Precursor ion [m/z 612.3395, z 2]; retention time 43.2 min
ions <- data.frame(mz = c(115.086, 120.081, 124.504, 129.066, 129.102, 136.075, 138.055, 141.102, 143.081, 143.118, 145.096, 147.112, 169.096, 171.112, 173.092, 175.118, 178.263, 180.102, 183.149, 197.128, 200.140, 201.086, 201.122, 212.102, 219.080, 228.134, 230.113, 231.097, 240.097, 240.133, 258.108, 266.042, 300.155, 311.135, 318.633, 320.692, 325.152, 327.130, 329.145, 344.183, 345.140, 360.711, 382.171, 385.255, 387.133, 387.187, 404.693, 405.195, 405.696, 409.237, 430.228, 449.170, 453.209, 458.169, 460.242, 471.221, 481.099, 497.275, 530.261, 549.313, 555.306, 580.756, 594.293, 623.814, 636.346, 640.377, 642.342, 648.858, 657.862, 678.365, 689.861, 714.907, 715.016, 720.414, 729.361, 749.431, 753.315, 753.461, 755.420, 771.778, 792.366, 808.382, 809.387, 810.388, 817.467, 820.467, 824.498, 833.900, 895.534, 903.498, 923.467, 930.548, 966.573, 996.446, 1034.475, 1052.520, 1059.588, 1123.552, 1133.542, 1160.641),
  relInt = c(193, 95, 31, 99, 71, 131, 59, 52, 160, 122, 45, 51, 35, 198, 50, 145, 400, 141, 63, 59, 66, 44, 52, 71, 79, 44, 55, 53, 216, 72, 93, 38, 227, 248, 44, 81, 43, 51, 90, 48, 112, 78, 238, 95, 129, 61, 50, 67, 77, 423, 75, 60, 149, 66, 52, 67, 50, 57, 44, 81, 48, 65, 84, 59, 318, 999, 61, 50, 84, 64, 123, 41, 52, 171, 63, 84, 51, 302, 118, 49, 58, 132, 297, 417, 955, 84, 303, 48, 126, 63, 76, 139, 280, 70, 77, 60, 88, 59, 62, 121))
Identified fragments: 640.377: y6+, 824.498: y8+, 753.461: y7+, 966.573: y10+, 311.135: b3-H2O+, 382.171: b4-H2O+, 240.097: b2-H2O+, 453.209: b5-H2O+, 175.118: y1+, 895.534: y9+, 258.108: b2+, 329.145: b3+, 320.692: y6++, 471.221: b5+, 230.113: a2+
Suggested sequence: EQAAALPPALSR
How sure: very high, 99%
Formula: C53H90N16O17; Calculated monoisotopic mass: 1222.6670 Da; Matched intensity: 27%; Bond coverage: 6 of 11; Observed mass: 1222.664 Da; Residues whose order the peaks leave open: E1-Q2, P7-S11
Likely co-fragmented peptide: AASDIAM[Oxidation]TELPPTHPIR [z=3] - 143.081: b2+, 345.140: b4+, 385.255: y3+, 720.414: y6+, 817.467: y7+, 930.548: y8+, 1059.588: y9+, 1160.641: y10+

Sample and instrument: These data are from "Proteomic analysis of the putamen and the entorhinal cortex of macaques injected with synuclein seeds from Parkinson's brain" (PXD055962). Sample conditions: organism: Papio (baboon). Protease for the digest: trypsin. MS/MS on Orbitrap Fusion Lumos, fragmentation by HCD.